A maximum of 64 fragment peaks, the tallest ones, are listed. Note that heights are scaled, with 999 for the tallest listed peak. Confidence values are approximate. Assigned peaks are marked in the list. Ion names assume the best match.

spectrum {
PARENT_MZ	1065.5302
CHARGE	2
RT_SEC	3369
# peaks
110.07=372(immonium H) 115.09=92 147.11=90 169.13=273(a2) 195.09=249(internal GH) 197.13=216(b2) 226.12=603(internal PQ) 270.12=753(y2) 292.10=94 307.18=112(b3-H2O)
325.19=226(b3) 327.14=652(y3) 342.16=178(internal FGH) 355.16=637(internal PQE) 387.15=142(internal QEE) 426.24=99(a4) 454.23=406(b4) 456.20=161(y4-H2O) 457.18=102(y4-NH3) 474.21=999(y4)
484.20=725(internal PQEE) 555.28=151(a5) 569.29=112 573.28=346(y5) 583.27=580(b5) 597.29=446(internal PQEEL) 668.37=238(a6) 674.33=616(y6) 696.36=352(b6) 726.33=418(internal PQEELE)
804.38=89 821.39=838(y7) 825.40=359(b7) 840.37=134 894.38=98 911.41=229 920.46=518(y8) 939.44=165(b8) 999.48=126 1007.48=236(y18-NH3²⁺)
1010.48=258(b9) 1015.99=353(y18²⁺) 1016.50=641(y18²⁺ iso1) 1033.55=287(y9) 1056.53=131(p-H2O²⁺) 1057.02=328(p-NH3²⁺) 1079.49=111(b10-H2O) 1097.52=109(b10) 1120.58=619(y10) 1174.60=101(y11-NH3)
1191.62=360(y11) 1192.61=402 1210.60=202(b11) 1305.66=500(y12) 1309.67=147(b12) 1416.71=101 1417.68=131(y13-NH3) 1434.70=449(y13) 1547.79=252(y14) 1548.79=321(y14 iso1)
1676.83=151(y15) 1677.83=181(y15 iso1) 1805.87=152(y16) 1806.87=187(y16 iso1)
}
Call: VPQEELENASLVFTVFGHN, near certain
Mods: none
Precursor mass error: +1.4 ppm
Matched intensity: 92%
Organism: Homo sapiens
Order not fixed by the main ion series: H18-N19

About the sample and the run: Species sampled: Homo sapiens. The method of fragmentation was HCD.